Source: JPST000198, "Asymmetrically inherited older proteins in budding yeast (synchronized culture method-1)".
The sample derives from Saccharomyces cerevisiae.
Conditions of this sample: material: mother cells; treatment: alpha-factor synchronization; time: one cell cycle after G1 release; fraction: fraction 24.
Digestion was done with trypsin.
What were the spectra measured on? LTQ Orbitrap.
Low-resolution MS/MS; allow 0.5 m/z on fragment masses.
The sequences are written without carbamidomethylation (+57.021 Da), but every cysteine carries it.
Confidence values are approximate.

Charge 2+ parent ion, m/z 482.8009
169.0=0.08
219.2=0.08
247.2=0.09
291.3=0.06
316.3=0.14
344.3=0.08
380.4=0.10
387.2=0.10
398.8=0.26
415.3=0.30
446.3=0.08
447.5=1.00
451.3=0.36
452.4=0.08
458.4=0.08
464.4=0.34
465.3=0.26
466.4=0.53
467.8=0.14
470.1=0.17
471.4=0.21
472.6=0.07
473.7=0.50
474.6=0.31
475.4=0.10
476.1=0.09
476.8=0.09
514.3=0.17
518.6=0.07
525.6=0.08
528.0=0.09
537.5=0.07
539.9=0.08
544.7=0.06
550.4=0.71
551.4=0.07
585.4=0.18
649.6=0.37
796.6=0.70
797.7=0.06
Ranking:
#1 APFVVALNK(+6.02) [very strong, 99%]
Chemical formula: C40[13C]6H75N11O11 | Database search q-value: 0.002 | Protein match: Eukaryotic translation initiation factor 5B (FUN12, P39730) | Residues: 523-531 | Protein's organism: Saccharomyces cerevisiae
Fragment matches:
169.0=0.08 = b2
219.2=0.08 = n/a
247.2=0.09 = n/a
291.3=0.06 = n/a
316.3=0.14 = b3
344.3=0.08 = n/a
380.4=0.10 = y3
387.2=0.10 = a4
398.8=0.26 = y7^2
415.3=0.30 = b4
446.3=0.08 = n/a
447.5=1.00 = y8^2
451.3=0.36 = y4
452.4=0.08 = y4 isotope
458.4=0.08 = n/a
464.4=0.34 = n/a
465.3=0.26 = n/a
466.4=0.53 = n/a
467.8=0.14 = n/a
470.1=0.17 = n/a
471.4=0.21 = n/a
472.6=0.07 = n/a
473.7=0.50 = precursor-H2O^2
474.6=0.31 = n/a
475.4=0.10 = n/a
476.1=0.09 = n/a
476.8=0.09 = n/a
514.3=0.17 = b5
518.6=0.07 = n/a
525.6=0.08 = n/a
528.0=0.09 = n/a
537.5=0.07 = n/a
539.9=0.08 = n/a
544.7=0.06 = n/a
550.4=0.71 = y5
551.4=0.07 = y5 isotope
585.4=0.18 = b6
649.6=0.37 = y6
796.6=0.70 = y7
797.7=0.06 = y7 isotope